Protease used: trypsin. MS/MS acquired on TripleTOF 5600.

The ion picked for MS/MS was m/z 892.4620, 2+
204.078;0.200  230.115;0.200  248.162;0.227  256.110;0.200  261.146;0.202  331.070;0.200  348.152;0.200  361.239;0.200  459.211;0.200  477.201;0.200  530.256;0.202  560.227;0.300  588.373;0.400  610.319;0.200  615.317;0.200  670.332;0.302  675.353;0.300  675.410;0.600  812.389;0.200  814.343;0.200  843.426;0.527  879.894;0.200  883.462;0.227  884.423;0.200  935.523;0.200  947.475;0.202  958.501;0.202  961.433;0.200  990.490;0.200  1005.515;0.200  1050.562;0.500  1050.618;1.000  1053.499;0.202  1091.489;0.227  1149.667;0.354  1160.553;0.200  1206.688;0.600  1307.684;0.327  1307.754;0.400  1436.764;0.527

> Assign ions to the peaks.
248.16 [y2] | 348.15 [b3] | 361.24 [y3] | 477.20 [b4] | 560.23 [b5-H2O] | 588.37 [y6] | 675.41 [y7] | 883.46 [precursor-H2O++] | 1091.49 [b10-H2O] | 1149.67 [y11] | 1206.69 [y12] | 1307.75 [y13] | 1436.76 [y14]

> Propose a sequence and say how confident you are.
EFAETGVDFISVGALTK - very strong, 99%

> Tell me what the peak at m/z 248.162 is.
What appears at m/z 248.162 is y2, namely the last 2 residues (TK), charge 1+.

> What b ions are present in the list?
b3 and b4.